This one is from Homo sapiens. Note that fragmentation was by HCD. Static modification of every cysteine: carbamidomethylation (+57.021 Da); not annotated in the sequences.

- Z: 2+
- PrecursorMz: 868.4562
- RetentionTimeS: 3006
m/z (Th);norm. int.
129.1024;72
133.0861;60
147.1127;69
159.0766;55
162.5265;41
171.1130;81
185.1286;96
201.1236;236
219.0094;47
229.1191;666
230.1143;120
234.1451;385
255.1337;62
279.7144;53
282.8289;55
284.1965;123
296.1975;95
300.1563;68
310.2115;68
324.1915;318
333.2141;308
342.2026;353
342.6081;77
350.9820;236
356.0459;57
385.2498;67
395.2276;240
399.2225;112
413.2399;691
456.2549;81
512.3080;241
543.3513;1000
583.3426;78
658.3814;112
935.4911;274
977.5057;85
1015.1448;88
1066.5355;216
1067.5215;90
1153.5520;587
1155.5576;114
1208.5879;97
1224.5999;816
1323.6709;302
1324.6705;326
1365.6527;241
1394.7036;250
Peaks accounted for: {"147.11": "y1+ +K", "234.15": "y2+ +S", "333.21": "y3+ +V", "543.35": "y5+ +PI", "658.38": "y6+ +D", "935.49": "y8+ +NY", "1066.54": "y9+ +M", "1153.55": "y10+ +S", "1224.60": "y11+ +A", "1323.67": "y12+ +V", "1394.70": "y13+ +A", "229.12": "b2+ +EV", "342.20": "b3+ +I", "413.24": "b4+ +A", "512.31": "b5+ +V", "583.34": "b6+ +A", "129.10": "y1-H2O+", "324.19": "b3-H2O+", "395.23": "b4-H2O+", "201.12": "a2+", "159.08": "int AS", "171.11": "int AV", "185.13": "int IA", "284.20": "int VIA", "310.21": "int PIV", "1324.67": "y12+ 13C"}
Shortlist: {"EVIAVASMNYDPIVSK": "99%"}
PTMs: none
Elemental formula: C77H126N18O25S
Share of listed intensity explained: 80%
Cleavages seen: 12 of 15
Precursor neutral mass: 1734.898 Da
Residues whose order the peaks leave open: E1-V2, N9-Y10, P12-I13